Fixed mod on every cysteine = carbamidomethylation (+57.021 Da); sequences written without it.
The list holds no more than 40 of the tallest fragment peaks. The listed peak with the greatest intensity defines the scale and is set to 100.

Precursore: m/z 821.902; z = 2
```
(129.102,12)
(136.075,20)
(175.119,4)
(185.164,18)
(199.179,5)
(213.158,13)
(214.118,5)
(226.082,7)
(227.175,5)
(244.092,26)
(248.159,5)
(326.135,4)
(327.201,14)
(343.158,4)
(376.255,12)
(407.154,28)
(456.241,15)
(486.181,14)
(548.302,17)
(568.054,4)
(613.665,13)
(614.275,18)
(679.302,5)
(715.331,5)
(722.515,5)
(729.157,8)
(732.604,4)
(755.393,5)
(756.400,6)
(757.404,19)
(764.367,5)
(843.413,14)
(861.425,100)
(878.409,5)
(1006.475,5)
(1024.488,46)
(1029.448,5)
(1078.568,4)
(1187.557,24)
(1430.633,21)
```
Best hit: IVNEYYPTDGDKTK
Confidence: very high
Calculated monoisotopic mass: 1641.7886 Da
Explained intensity: 81%
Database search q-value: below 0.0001
Precursor neutral mass: 1641.789 Da
Ion assignments: 129.10 (y1-H2O+) | 136.08 (Y immonium) | 185.16 (a2+) | 213.16 (b2+) | 214.12 (internal VN) | 226.08 (internal NE-H2O) | 244.09 (internal NE) | 248.16 (y2+) | 327.20 (b3+) | 343.16 (internal VNE) | 376.26 (y3+) | 407.15 (internal NEY) | 456.24 (b4+) | 486.18 (internal PTDGD) | 548.30 (y5+) | 614.28 (internal PTDGDK) | 764.37 (y7+) | 843.41 (y8-H2O+) | 861.43 (y8+) | 1006.48 (y9-H2O+) | 1024.49 (y9+) | 1187.56 (y10+) | 1430.63 (y12+)

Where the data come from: Species sampled: Mytilus edulis. The sample: material: digestive gland mitochondria; extract: phosphoprotein enrichment; treatment: normoxic control. Enzymatic digestion was performed using trypsin. Source instrument: Q Exactive.